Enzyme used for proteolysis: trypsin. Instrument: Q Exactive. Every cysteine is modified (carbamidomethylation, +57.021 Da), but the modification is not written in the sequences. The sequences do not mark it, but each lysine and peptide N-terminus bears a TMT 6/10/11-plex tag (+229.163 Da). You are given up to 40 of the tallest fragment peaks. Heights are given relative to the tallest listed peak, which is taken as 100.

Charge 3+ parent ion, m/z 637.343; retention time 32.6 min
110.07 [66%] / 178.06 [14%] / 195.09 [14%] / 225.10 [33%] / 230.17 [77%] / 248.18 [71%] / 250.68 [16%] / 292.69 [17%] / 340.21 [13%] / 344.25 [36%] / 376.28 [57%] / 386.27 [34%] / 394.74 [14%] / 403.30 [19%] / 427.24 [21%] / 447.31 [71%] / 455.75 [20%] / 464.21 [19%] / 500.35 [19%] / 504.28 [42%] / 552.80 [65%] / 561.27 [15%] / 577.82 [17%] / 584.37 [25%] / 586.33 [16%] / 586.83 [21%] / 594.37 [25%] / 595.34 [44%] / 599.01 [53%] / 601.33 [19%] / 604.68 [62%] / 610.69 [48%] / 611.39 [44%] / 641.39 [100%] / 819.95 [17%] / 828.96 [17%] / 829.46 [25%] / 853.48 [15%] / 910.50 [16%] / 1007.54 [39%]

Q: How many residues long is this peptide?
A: It contains 13 residues.

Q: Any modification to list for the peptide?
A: Yes, list phosphorylation on S3.

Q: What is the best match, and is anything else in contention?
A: RRS[Phospho]PPPGPDGHAK
Estimated probability: 0.99
Other possibilities: none close

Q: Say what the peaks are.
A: 110.07 -> H immonium, 195.09 -> GH internal, 230.17 -> cleaved tag, 292.69 -> y3(2+), 376.28 -> y1, 386.27 -> b1, 427.24 -> y6(2+), 447.31 -> y2, 455.75 -> y7(2+), 464.21 -> PPGPD internal, 504.28 -> y8(2+), 552.80 -> y9(2+), 561.27 -> PPPGPD internal, 584.37 -> y3, 586.33 -> b9-H3PO4(2+), 601.33 -> y10(2+), 604.68 -> p-H3PO4(3+), 611.39 -> b3-H3PO4, 641.39 -> y4, 853.48 -> y6, 910.50 -> y7, 1007.54 -> y8

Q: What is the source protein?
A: tRNA (guanine-N(7)-)-methyltransferase non-catalytic subunit WDR4 (WDR4, P57081), residues 389 to 401.

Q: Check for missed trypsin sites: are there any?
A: The peptide has 2, after R1 and R2.

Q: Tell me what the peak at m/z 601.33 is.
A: At m/z 601.33: y10(2+), corresponding to the last 10 residues (PPPGPDGHAK), charge 2+.

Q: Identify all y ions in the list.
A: y1, y2, y3, y4, y6, y7, y8, y9 and y10.